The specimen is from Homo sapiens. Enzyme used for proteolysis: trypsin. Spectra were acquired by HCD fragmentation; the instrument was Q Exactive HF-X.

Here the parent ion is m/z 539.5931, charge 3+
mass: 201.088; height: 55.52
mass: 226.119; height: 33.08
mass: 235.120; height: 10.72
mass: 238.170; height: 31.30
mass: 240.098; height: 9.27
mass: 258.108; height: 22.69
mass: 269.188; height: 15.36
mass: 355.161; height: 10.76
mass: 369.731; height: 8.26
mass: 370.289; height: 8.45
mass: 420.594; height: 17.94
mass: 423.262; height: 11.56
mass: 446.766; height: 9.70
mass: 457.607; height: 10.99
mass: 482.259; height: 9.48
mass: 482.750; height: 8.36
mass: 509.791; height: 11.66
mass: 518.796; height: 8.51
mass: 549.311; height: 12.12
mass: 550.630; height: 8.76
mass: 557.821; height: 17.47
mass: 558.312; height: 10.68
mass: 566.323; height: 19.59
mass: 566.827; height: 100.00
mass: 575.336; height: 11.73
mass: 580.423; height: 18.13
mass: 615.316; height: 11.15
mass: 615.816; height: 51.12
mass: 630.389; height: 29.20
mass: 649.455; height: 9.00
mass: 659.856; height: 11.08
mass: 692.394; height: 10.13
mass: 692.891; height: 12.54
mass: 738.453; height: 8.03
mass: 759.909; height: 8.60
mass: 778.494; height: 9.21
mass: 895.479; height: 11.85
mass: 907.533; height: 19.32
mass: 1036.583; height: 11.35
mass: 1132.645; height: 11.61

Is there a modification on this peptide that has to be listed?
Yes, report phosphorylation on S9, a SILAC label on K12 and a SILAC label on K14.

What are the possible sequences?
1. AEGEPQEES[+79.9663]PLK[+4.0251]SK[+4.0251] [0.99]

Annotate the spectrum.
566.827 -> y10-H3PO4 2+ | 201.088 -> b2 | 615.816 -> y10 2+ | 226.119 -> int. PQ | 238.170 -> y2 | 258.108 -> b3 | 907.533 -> y8-H3PO4 | 580.423 -> y5 | 1132.645 -> y10-H3PO4 | 659.856 -> y12-H3PO4 2+ | 355.161 -> int. EPQ | 240.098 -> b3-H2O | 778.494 -> y7-H3PO4 | 649.455 -> y6-H3PO4 | 370.289 -> y3

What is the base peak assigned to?
m/z: 566.827 | Ion: y10-H3PO4 2+ | Description: the last 10 residues (PQEESPLKSK), charge 2+ after loss of phosphoric acid

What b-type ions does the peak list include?
b2 and b3.

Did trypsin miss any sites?
None were missed.